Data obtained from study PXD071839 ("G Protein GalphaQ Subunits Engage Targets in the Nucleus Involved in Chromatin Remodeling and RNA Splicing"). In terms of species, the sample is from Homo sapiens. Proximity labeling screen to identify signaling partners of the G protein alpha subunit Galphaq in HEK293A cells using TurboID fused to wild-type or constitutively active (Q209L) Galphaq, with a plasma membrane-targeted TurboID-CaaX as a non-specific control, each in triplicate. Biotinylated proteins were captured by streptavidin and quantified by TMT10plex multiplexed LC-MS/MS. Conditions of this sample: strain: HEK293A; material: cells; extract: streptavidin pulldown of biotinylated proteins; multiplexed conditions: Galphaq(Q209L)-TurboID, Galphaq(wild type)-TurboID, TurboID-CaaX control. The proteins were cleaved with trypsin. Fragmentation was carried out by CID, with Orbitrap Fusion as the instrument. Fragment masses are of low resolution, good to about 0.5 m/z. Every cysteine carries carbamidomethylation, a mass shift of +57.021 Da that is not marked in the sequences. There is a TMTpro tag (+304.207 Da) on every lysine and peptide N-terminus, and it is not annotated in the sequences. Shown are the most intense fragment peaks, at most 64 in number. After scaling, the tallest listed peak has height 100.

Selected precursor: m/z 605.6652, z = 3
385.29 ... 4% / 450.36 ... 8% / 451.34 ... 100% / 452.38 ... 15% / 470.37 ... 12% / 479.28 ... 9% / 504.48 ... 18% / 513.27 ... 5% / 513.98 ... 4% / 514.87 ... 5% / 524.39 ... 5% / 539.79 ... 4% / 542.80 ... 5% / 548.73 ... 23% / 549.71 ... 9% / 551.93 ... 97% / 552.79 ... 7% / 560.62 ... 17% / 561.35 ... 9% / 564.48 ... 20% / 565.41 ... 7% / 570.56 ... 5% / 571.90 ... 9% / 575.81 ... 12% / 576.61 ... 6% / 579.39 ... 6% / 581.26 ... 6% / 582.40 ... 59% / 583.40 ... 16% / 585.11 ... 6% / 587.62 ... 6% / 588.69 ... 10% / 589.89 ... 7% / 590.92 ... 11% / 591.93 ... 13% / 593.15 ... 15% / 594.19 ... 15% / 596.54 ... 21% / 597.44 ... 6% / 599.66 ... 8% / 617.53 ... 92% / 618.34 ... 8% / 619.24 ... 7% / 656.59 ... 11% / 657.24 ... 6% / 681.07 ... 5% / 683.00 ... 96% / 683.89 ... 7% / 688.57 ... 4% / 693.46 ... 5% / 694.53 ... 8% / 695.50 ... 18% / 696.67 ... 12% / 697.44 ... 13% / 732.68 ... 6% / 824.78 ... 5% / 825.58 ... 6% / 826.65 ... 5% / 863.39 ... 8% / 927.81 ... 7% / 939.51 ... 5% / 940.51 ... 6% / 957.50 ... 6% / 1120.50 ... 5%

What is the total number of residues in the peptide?
Length: 10 residues.

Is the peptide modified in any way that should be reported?
The answer is no.

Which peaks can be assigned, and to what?
451.34 y1 | 452.38 y1 M+1 | 470.37 b6-H2O 2+ | 479.28 b6 2+ | 551.93 b7-H2O 2+ | 560.62 b7 2+ | 564.48 y2-H2O | 582.40 y2 | 583.40 y2 M+1 | 588.69 y7 2+ | 599.66 precursor-H2O 3+ | 617.53 b8 2+ | 683.00 b9 2+ | 695.50 y3 | 939.51 b6-H2O | 957.50 b6 | 1120.50 b7

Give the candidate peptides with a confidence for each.
AYTSETYLMK, probability 0.99

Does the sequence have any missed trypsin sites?
None.

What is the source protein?
Zinc finger protein 384 (ZNF384, Q8TF68), residues 441 to 450; number of other genes with the same peptide: 1.

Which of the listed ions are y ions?
y1, y2, y3 and y7.

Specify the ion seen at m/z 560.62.
m/z: 560.62 | Ion: b7 2+ | Description: the first 7 residues (AYTSETY), charge 2+